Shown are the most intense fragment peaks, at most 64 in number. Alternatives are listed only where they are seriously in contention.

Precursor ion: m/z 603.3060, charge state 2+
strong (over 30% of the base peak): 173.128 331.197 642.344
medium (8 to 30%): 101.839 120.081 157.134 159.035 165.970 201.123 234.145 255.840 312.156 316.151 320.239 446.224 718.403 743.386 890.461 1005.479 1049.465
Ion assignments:
234.145 → y(2)
331.197 → y(3)
446.224 → y(4)
642.344 → y(6)
743.386 → y(7)
890.461 → y(8)
1005.479 → y(9)
201.123 → b(2)
316.151 → b(3)
173.128 → a(2)
312.156 → internal PVD
120.081 → F immonium
Peptide call: LSDFTPVDPSK, 99%
Modifications: none
Molecular formula: C54H84N12O19
Theoretical neutral mass: 1204.5976 Da
Precursor error: -0.1 ppm
Share of listed intensity explained: 81%
Bonds covered: 7 of 10
Protein: LTA synthase family protein (PV946_19290, A0AAP4DJX1)
Position in protein: 619-629
Species: Bacillus amyloliquefaciens
Residues the ladder does not order: L1-S2, P6-V7, S10-K11

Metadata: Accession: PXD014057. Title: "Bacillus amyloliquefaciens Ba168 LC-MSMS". The sample material stems from Bacillus amyloliquefaciens. Culture supernatant proteins precipitated with ammonium sulfate, FASP digestion with trypsin, C18 desalting; nanoLC-MS/MS on C18 (60 min gradient) with Q Exactive, positive mode, data-dependent top10 HCD. Sample details: strain: Ba168 (CGMCC 6462); material: culture supernatant proteins; medium: inorganic nitrogen medium (glucose, ammonium sulfate); time: 72 h; extract: ammonium sulfate precipitate, tryptic digest. enzyme=trypsin. Data were collected on Q Exactive.